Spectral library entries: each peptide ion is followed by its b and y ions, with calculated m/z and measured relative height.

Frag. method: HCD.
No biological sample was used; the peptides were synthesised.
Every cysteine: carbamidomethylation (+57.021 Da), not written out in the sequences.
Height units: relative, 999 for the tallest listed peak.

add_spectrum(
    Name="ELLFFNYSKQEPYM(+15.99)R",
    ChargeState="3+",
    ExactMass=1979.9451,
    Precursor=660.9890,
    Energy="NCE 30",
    msms={175.119: (126, "y1"), 243.134: (999, "b2"), 291.639: (189, "y4^2"), 322.154: (41, "y2"), 356.218: (183, "b3"), 420.189: (11, "y6^2"), 484.237: (86, "y7^2"), 485.218: (30, "y3"), 503.286: (18, "b4"), 527.753: (143, "y8^2"), 582.270: (605, "y4"), 609.285: (183, "y9^2"), 666.306: (417, "y10^2"), 700.348: (3, "b11^2"), 711.313: (148, "y5"), 739.840: (770, "y11^2"), 813.375: (673, "y12^2"), 839.372: (167, "y6"), 869.917: (426, "y13^2"), 926.459: (16, "y14^2"), 927.461: (6, "b7"), 967.467: (54, "y7"), 1054.499: (98, "y8"), 1142.588: (5, "b9"), 1217.562: (35, "y9"), 1331.605: (17, "y10")}
)

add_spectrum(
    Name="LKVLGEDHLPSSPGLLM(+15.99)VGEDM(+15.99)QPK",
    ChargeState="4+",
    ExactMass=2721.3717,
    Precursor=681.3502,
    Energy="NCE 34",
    msms={147.113: (272, "y1"), 242.186: (250, "b2"), 244.166: (415, "y2"), 341.255: (131, "b3"), 460.213: (42, "y8^2"), 503.290: (56, "b9^2"), 519.260: (172, "y4"), 533.731: (91, "y9^2"), 634.286: (173, "y5"), 638.848: (195, "b12^2"), 687.375: (63, "b13^2"), 715.886: (999, "b14^2"), 735.380: (61, "b21^3"), 755.430: (103, "b7"), 763.329: (114, "y6"), 772.428: (886, "b15^2"), 820.351: (999, "y7"), 828.970: (399, "b16^2"), 859.410: (59, "y16^2"), 859.429: (59, "b24^3"), 870.437: (63, "y24^3"), 892.489: (139, "b8"), 902.487: (108, "b17^2"), 919.419: (513, "y8"), 1005.573: (215, "b9"), 1066.454: (113, "y9")}
)

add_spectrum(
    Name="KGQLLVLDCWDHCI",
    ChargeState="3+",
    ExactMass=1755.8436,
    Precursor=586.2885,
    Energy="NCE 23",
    msms={132.102: (86, "y1"), 270.679: (55, "b5^2"), 292.133: (49, "y2"), 314.182: (21, "b3"), 320.213: (90, "b6^2"), 365.652: (72, "y5^2"), 376.755: (71, "b7^2"), 427.266: (155, "b4"), 429.191: (154, "y3"), 434.269: (65, "b8^2"), 445.668: (235, "y6^2"), 503.181: (162, "y7^2"), 514.284: (30, "b9^2"), 540.350: (517, "b5"), 544.218: (328, "y4"), 559.723: (240, "y8^2"), 607.324: (13, "b10^2"), 609.258: (60, "y9^2"), 639.419: (999, "b6"), 664.837: (11, "b11^2"), 665.800: (16, "y10^2"), 730.298: (359, "y5"), 733.366: (17, "b12^2"), 752.503: (223, "b7"), 813.382: (115, "b13^2"), 867.530: (200, "b8"), 890.328: (231, "y6"), 1005.355: (348, "y7"), 1027.560: (103, "b9"), 1118.439: (107, "y8"), 1217.508: (15, "y9")}
)

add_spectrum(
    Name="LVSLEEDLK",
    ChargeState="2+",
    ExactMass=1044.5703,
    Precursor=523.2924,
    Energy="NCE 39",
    msms={147.113: (999, "y1"), 213.160: (429, "b2"), 260.197: (522, "y2"), 375.224: (204, "y3"), 504.266: (323, "y4"), 633.309: (241, "y5"), 746.393: (143, "y6"), 833.425: (667, "y7"), 932.494: (132, "y8")}
)

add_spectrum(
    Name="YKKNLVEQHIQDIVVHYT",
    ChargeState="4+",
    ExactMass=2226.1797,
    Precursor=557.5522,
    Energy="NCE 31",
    msms={120.066: (130, "y1"), 267.655: (23, "b4^2"), 283.129: (661, "y2"), 292.166: (225, "b2"), 309.666: (73, "y5^2"), 324.197: (180, "b5^2"), 366.208: (49, "y6^2"), 373.732: (442, "b6^2"), 380.877: (86, "b9^3"), 418.572: (59, "b10^3"), 420.188: (745, "y3"), 420.261: (58, "b3"), 438.253: (64, "b7^2"), 461.258: (252, "b11^3"), 494.584: (18, "y12^3"), 499.600: (901, "b12^3"), 502.282: (48, "b8^2"), 519.256: (479, "y4"), 534.303: (118, "b4"), 537.295: (139, "b13^3"), 544.293: (38, "y9^2"), 570.318: (61, "b14^3"), 570.812: (939, "b9^2"), 603.316: (73, "y15^3"), 612.822: (150, "y10^2"), 618.325: (677, "y5"), 627.354: (313, "b10^2"), 646.014: (144, "y16^3"), 647.388: (191, "b5"), 649.027: (298, "b16^3"), 676.852: (73, "y11^2"), 688.713: (166, "y17^3"), 691.383: (89, "b11^2"), 731.409: (143, "y6"), 741.373: (560, "y12^2"), 746.456: (72, "b6"), 748.896: (999, "b12^2"), 790.907: (159, "y13^2"), 805.438: (588, "b13^2"), 846.436: (297, "y7"), 847.449: (161, "y14^2"), 854.973: (652, "b14^2"), 875.499: (27, "b7"), 904.507: (354, "b15^2"), 974.494: (172, "y8"), 1003.557: (42, "b8"), 1087.578: (49, "y9")}
)

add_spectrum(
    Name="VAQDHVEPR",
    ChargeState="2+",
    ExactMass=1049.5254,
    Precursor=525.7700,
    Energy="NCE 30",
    msms={175.119: (164, "y1"), 272.172: (741, "y2"), 319.174: (333, "y5^2"), 401.214: (229, "y3"), 414.198: (205, "b4"), 440.717: (333, "y7^2"), 476.236: (999, "y8^2"), 500.283: (223, "y4"), 637.342: (233, "y5"), 752.369: (628, "y6"), 779.368: (254, "b7")}
)

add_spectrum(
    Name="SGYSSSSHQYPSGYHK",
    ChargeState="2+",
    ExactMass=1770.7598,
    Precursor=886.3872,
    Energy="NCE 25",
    msms={284.172: (433, "y2"), 504.257: (133, "y4"), 645.797: (153, "y11^2"), 688.341: (999, "y6"), 732.829: (351, "y13^2"), 793.311: (332, "b8"), 813.334: (939, "b15^2"), 814.360: (210, "y14^2"), 851.405: (593, "y7"), 921.370: (458, "b9"), 979.463: (314, "y8"), 1084.433: (895, "b10"), 1116.522: (263, "y9"), 1203.554: (268, "y10"), 1290.586: (189, "y11"), 1488.603: (340, "b14")}
)

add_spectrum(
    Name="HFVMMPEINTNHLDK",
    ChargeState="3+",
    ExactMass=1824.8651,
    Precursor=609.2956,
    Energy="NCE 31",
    msms={147.113: (322, "y1"), 262.140: (158, "y2"), 285.135: (335, "b2"), 372.172: (44, "b6^2"), 375.224: (33, "y3"), 384.203: (260, "b3"), 421.212: (32, "y7^2"), 512.283: (52, "y4"), 515.244: (539, "b4"), 590.801: (380, "y10^2"), 626.326: (112, "y5"), 646.284: (999, "b5"), 656.322: (44, "y11^2"), 727.373: (229, "y6"), 841.416: (693, "y7"), 872.379: (530, "b7"), 954.500: (312, "y8"), 985.463: (44, "b8"), 1083.543: (106, "y9"), 1180.596: (300, "y10")}
)

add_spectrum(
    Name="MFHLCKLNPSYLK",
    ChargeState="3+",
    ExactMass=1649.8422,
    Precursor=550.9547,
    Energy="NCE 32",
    msms={147.113: (503, "y1"), 260.197: (209, "y2"), 279.116: (92, "b2"), 304.176: (251, "y5^2"), 361.198: (55, "y6^2"), 409.196: (50, "b6^2"), 416.175: (551, "b3"), 423.260: (130, "y3"), 465.738: (79, "b7^2"), 481.787: (65, "y8^2"), 510.292: (148, "y4"), 529.259: (171, "b4"), 561.802: (303, "y9^2"), 571.286: (29, "b9^2"), 607.345: (999, "y5"), 614.802: (134, "b10^2"), 618.344: (356, "y10^2"), 686.874: (632, "y11^2"), 689.290: (161, "b5"), 696.334: (117, "b11^2"), 721.388: (386, "y6"), 752.876: (19, "b12^2"), 760.408: (141, "y12^2"), 817.385: (85, "b6"), 834.472: (185, "y7"), 930.469: (64, "b7"), 962.567: (112, "y8"), 1044.512: (58, "b8"), 1122.598: (156, "y9"), 1235.682: (64, "y10")}
)

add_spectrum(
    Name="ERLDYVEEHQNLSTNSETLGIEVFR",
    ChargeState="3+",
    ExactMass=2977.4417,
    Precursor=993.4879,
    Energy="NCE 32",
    msms={175.119: (74, "y1"), 322.187: (49, "y2"), 421.256: (141, "y3"), 514.262: (270, "b4"), 550.298: (168, "y4"), 586.273: (401, "b9^2"), 650.302: (645, "b10^2"), 677.325: (57, "b5"), 707.323: (999, "b11^2"), 720.404: (332, "y6"), 763.865: (377, "b12^2"), 776.394: (197, "b6"), 807.381: (196, "b13^2"), 833.488: (135, "y7"), 905.436: (415, "b7"), 914.927: (77, "b15^2"), 934.536: (266, "y8"), 1034.479: (507, "b8"), 1063.578: (205, "y9"), 1150.610: (292, "y10"), 1158.541: (54, "b20^2"), 1171.538: (279, "b9"), 1264.653: (262, "y11"), 1365.701: (280, "y12"), 1452.733: (522, "y13"), 1565.817: (231, "y14")}
)

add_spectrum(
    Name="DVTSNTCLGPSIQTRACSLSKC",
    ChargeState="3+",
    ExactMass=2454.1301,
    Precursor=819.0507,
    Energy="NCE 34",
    msms={179.048: (999, "y1"), 215.103: (805, "b2"), 307.143: (540, "y2"), 316.150: (328, "b3"), 394.175: (433, "y3"), 403.182: (31, "b4"), 507.260: (55, "y4"), 517.225: (33, "b5"), 594.292: (87, "y5"), 605.787: (73, "y10^2"), 618.273: (107, "b6"), 662.329: (74, "y11^2"), 705.845: (37, "y12^2"), 754.371: (285, "y13^2"), 782.882: (659, "y14^2"), 839.424: (230, "y15^2"), 919.440: (81, "y16^2"), 969.963: (64, "y17^2"), 981.460: (47, "y8"), 1070.501: (41, "y19^2"), 1082.508: (66, "y9"), 1210.567: (72, "y10")}
)